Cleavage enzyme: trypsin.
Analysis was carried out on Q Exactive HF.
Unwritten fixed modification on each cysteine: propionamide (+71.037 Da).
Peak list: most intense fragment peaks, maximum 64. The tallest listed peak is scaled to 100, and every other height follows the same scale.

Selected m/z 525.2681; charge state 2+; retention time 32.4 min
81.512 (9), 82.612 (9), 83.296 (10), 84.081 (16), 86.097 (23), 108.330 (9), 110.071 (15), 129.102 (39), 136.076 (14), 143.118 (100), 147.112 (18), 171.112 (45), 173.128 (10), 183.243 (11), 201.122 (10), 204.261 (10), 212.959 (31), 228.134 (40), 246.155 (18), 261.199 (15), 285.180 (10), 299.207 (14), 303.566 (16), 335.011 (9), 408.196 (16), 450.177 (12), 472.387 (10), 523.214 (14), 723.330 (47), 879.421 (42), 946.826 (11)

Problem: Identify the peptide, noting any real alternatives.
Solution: {"AVGVSIDCSK": "99%"}

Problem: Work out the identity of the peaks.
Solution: 143.118: a2+, 723.330: y6+, 171.112: b2+, 879.421: y8+, 228.134: b3+, 129.102: y1-H2O+, 86.097: L/I immonium, 147.112: y1+, 84.081: K-NH3 immonium, 523.214: y4+, 173.128: int(SI-CO), 201.122: int(SI)

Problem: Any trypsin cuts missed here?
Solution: Zero missed sites.

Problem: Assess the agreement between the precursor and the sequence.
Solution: Expected m/z 525.2684; deviation -0.6 ppm.